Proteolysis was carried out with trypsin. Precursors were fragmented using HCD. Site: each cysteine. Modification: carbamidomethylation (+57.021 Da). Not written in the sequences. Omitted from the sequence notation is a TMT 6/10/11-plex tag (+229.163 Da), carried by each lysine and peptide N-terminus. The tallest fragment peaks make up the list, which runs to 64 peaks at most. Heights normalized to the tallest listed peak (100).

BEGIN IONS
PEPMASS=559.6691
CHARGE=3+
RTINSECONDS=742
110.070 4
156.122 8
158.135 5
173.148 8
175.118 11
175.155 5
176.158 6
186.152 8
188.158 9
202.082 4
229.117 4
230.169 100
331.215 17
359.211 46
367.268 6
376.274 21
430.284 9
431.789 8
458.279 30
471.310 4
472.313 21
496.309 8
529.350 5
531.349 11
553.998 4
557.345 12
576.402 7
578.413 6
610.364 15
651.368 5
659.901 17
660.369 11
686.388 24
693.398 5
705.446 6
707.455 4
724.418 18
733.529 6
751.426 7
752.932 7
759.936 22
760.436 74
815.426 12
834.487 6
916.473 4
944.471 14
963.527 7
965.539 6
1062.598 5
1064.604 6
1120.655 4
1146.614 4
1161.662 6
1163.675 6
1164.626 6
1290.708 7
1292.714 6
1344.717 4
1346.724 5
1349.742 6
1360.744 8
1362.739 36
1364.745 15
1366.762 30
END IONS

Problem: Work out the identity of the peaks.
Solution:
y1+ +K 376.27
y2+ +K 733.53
y2++ 367.27
y3++ +E 431.79
y4++ +E 496.31
y5+ +E 1120.66
y6++ +V 610.36
y7++ +V 659.90
b1+ +E 359.21
b2+ +V 458.28
b3+ +V 557.35
b4+ +E 686.39
b5+ +E 815.43
b6+ +E 944.47
b7++ +K 651.37
a1+ 331.22
a2+ 430.28
a3+ 529.35
a6+ 916.47
prec-NH3+++ 554.00
cleaved tag 230.17

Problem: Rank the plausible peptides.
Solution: EVVEEEKK
Posterior probability: 0.99

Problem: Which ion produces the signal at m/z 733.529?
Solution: Peak at m/z 733.529, assigned y2+: the last 2 residues (KK), charge 1+.